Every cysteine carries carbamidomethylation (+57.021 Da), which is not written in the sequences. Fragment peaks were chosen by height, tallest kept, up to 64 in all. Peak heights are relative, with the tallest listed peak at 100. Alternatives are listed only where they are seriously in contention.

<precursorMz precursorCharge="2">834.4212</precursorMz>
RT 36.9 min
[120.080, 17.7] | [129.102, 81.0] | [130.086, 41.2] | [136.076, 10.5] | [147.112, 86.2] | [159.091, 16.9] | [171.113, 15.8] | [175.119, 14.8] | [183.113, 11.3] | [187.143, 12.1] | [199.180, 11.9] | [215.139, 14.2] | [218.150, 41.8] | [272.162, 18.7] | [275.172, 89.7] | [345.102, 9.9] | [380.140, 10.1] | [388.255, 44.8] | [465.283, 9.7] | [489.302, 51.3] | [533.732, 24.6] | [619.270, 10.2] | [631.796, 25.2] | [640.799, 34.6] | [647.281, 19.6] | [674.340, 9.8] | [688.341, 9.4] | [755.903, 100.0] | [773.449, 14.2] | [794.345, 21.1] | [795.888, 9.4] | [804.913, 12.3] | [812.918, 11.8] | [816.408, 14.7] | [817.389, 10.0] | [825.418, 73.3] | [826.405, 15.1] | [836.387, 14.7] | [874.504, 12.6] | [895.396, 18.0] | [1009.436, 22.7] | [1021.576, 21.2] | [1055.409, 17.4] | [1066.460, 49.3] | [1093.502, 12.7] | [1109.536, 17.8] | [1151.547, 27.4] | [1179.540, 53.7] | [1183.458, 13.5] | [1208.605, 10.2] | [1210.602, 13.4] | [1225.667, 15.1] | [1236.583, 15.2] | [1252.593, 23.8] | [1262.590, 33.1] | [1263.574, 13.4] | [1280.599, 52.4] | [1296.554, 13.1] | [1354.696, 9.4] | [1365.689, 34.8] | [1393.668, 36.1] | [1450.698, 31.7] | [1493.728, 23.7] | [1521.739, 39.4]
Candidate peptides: {"(ac)-DREGFFTNGLTLGAK": "50%"}
Peaks accounted for: imm. F 120.08, y1-H2O 129.10, y1-NH3 130.09, y1 147.11, int GL 171.11, int LT-CO 187.14, int LT 215.14, y2 218.15, int GLT 272.16, y3 275.17, y4 388.26, y5 489.30, b9^2 533.73, b11-H2O^2 631.80, b11^2 640.80, b5 647.28, b12-H2O^2 688.34, y14^2 755.90, y8 773.45, b6 794.35, parent-H2O^2 825.42, y9 874.50, b7 895.40, b8 1009.44, y10 1021.58, b9 1066.46, a10 1151.55, b10 1179.54, y12 1225.67, a11 1252.59, b11-H2O 1262.59, b11-NH3 1263.57, b11 1280.60, y13 1354.70, b12 1393.67, b13 1450.70, a14 1493.73, b14 1521.74

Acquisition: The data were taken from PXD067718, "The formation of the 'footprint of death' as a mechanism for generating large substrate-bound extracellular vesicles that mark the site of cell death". Source organism: Homo sapiens. Experimental condition: strain: A431; treatment: BH3-mimetic cocktail (ABT-737 plus S63845); dose: 2.5 µM ABT-737, 0.5 µM S63845. The proteins were cleaved with trypsin. MS2 spectra: HCD, acquired on Orbitrap Eclipse.